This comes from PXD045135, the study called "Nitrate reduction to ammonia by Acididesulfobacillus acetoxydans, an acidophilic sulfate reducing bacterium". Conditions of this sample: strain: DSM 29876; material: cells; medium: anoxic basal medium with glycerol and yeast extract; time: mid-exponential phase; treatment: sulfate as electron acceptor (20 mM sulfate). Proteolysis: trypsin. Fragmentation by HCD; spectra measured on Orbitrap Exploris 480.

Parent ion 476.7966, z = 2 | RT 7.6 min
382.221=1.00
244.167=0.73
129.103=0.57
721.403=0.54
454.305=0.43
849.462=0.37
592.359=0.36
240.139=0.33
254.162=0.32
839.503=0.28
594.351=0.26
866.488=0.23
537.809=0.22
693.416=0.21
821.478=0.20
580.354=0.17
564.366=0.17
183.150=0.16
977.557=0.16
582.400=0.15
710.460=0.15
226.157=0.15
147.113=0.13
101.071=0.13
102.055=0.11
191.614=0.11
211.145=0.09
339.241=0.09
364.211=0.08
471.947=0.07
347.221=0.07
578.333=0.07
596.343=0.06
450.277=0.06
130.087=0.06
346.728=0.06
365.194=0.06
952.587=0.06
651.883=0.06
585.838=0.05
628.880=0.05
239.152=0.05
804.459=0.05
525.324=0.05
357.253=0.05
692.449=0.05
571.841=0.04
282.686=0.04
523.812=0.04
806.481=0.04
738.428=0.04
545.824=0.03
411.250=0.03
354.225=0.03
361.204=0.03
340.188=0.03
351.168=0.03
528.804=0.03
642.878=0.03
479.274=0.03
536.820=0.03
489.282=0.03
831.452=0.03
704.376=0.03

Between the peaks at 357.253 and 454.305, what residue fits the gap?
Gap 97.052: proline (P), residue mass 97.053.

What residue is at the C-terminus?
It is lysine (K).

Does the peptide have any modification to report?
Negative.

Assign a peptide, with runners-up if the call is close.
1. LEQKPLPK, 0.99

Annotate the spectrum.
y1	147.113
y2	244.167
y3	357.253
y4	454.305
y5	582.400
y6	710.460
y7	839.503
b5	596.343
b7	806.481
y1-H2O	129.103
y1-NH3	130.087
y2-H2O	226.157
y3-H2O	339.241
y6-NH3²⁺	347.221
y7-H2O²⁺	411.250
b5-H2O	578.333
precursor	952.587
immonium Q	101.071
immonium E	102.055

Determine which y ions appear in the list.
y1, y2, y3, y4, y5, y6 and y7.

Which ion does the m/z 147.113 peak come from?
It is y1 at m/z 147.113: the last residue (K), charge 1+.